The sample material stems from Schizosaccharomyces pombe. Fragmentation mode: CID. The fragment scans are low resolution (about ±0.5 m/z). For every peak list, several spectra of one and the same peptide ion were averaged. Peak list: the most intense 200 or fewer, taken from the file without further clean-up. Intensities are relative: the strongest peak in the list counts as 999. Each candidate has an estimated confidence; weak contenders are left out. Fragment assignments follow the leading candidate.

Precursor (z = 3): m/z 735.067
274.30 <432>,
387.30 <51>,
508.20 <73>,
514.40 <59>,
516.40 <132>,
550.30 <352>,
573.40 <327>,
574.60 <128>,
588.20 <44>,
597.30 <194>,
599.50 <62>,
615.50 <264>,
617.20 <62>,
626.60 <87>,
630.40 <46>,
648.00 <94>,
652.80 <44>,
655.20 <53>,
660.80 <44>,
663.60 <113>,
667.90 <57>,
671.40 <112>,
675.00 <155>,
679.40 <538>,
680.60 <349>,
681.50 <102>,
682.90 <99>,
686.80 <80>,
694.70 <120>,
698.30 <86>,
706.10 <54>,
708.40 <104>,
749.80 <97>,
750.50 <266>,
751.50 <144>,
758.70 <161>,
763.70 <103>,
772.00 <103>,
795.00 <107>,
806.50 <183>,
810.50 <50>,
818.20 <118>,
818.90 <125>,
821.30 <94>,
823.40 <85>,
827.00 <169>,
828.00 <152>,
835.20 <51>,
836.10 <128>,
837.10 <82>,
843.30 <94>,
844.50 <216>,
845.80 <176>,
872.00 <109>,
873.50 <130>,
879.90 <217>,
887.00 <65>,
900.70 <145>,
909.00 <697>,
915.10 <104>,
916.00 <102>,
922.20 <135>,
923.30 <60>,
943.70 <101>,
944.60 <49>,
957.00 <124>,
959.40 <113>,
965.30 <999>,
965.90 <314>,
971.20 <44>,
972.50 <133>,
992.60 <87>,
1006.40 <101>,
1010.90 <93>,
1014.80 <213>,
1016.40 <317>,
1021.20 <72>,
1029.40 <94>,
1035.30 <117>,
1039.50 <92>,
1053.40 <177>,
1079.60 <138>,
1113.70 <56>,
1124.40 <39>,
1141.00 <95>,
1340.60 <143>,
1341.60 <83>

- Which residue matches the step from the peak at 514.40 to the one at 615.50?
  The residue matching the gap of 101.10 is threonine (T), residue mass 101.05.

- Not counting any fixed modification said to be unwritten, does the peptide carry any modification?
  Modifications to report: none.

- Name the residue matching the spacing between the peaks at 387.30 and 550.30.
  Delta = 163.00; match: tyrosine (Y) (residue mass 163.06).

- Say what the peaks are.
  274.30 = y2 +VR; 387.30 = y3 +L; 550.30 = y4 +Y; 679.40 = y5 +E; 750.50 = y6 +A; 1079.60 = y9 +TDL; 795.00 = y14++; 845.80 = y15++ +T; 514.40 = b5; 615.50 = b6 +T; 1053.40 = b10; 1340.60 = b13 +ATD; 909.00 = b17++; 965.30 = b18++ +L; 597.30 = b6-H2O; 751.50 = y6 isotope; 1341.60 = b13 isotope

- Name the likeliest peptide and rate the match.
  IAESLTPDLLATDLAEYLVR
ID confidence: firm